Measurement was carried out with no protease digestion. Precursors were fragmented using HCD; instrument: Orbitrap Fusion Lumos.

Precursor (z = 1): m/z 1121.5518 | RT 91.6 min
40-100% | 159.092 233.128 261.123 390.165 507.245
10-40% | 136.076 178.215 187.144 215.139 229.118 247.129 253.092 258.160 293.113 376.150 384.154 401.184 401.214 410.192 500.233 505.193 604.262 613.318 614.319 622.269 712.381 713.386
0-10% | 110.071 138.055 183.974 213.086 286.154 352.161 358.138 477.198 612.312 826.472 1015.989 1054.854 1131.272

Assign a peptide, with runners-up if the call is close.
TLWVDPYEV
Match probability: 0.99

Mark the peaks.
m/z 247.129: y2
m/z 410.192: y3
m/z 507.245: y4
m/z 622.269: y5
m/z 215.139: b2
m/z 401.214: b3
m/z 229.118: y2-18
m/z 604.262: y5-18
m/z 187.144: a2
m/z 376.150: internal-DPY
m/z 390.165: internal-PYE
m/z 401.184: internal-WVD
m/z 505.193: internal-DPYE
m/z 136.076: immonium Y
m/z 159.092: immonium W

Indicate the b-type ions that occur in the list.
b2 and b3.